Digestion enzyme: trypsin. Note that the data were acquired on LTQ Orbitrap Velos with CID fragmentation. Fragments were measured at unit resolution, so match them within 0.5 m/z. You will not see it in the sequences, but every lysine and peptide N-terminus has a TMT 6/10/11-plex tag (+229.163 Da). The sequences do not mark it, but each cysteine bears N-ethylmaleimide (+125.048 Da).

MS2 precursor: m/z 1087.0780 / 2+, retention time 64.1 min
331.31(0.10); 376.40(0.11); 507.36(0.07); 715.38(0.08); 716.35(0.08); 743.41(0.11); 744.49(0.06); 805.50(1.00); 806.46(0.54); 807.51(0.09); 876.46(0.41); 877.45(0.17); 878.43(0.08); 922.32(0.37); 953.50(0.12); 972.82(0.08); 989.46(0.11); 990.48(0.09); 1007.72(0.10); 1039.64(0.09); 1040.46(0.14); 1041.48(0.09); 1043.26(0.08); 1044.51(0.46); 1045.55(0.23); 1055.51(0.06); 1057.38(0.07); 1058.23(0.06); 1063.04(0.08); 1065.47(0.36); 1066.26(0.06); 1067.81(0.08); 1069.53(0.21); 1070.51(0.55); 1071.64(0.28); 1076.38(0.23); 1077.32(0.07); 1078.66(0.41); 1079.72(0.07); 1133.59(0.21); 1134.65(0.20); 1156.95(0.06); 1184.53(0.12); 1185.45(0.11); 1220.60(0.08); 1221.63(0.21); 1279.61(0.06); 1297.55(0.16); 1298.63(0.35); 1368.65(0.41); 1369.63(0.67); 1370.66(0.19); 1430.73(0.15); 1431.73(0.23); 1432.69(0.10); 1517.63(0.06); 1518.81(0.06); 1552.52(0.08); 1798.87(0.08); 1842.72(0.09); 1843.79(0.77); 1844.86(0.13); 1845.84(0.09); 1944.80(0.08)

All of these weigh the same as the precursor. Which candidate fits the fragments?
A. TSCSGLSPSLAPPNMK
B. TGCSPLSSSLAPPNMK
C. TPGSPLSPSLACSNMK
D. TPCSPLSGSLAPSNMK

The peptide is TPCSPLSGSLAPSNMK (D). b and y ions with a match: 8 for A, 6 for B, 7 for C and 21 for D.

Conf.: 0.99
Matched peaks: b1 331.31 | y1 376.40 | y2 507.36 | a4 715.38 | y12++ 716.35 | b4 743.41 | b4 M+1 744.49 | y5 805.50 | y5 M+1 806.46 | y6 876.46 | y6 M+1 877.45 | y15++ 922.32 | b6 953.50 | y7 989.46 | y7 M+1 990.48 | b7 1040.46 | b7 M+1 1041.48 | a8 1069.53 | y9 1133.59 | b9 1184.53 | y10 1220.60 | b10-H2O 1279.61 | b10 1297.55 | b11 1368.65 | y12 1430.73 | y13 1517.63 | y13 M+1 1518.81